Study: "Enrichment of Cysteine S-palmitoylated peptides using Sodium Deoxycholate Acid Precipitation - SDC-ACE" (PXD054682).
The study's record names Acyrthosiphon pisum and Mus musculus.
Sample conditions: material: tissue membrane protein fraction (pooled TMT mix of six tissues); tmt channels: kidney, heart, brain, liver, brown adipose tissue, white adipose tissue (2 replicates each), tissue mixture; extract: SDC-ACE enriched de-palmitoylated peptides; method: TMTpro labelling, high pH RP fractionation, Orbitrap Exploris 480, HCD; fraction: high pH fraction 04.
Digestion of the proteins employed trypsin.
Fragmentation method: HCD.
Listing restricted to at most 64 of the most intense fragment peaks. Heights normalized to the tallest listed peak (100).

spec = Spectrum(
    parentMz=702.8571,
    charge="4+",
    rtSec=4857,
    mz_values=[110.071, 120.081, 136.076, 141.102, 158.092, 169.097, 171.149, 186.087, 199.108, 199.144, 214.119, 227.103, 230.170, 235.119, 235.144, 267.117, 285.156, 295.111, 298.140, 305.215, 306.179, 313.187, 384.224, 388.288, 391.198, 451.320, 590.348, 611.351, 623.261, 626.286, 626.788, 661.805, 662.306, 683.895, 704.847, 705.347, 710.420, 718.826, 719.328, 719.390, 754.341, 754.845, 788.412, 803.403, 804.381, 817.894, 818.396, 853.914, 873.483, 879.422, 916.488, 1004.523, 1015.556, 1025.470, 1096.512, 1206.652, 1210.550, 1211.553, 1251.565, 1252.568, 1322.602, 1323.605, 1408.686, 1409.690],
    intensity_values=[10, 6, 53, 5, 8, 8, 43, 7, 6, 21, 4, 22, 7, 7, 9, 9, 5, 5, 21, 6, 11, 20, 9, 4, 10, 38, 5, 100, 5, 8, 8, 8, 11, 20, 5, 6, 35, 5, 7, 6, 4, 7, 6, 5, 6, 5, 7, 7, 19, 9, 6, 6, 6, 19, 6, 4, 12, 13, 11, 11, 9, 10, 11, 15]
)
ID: VVNAPIFHVNSDDPEAVMYVC[+57.0215]K[+304.2071] (prob. 90%)
Elemental formula: C119[13C]7H195N29[15N]2O37S2
Calculated monoisotopic mass: 2807.3947 Da
Precursor error: +1.6 ppm
Matched intensity: 66%
Bond coverage: 10 of 21
From protein: 2-oxoglutarate dehydrogenase complex component E1 (Ogdh, Q60597)
Organism: Mus musculus
Neutral mass: 2807.399 Da
Peak identities: 110.071: immonium H, 120.081: immonium F, 136.076: immonium Y, 141.102: internal AP-CO, 158.092: internal NA-CO, 169.097: internal AP, 171.149: a2, 186.087: internal NA, 199.108: internal PE-CO, 199.144: b2, 214.119: internal VN, 227.103: internal PE, 267.117: internal MY-CO, 285.156: internal VNA, 295.111: internal MY, 298.140: internal PEA, 305.215: tag ion, 306.179: y2 2+, 313.187: b3, 384.224: b4, 451.320: y1, 611.351: y2, 704.847: b13 2+, 705.347: b13 2+ isotope, 710.420: y3, 817.894: b15 2+, 818.396: b15 2+ isotope, 873.483: y4, 1004.523: y5, 1408.686: b13, 1409.690: b13 isotope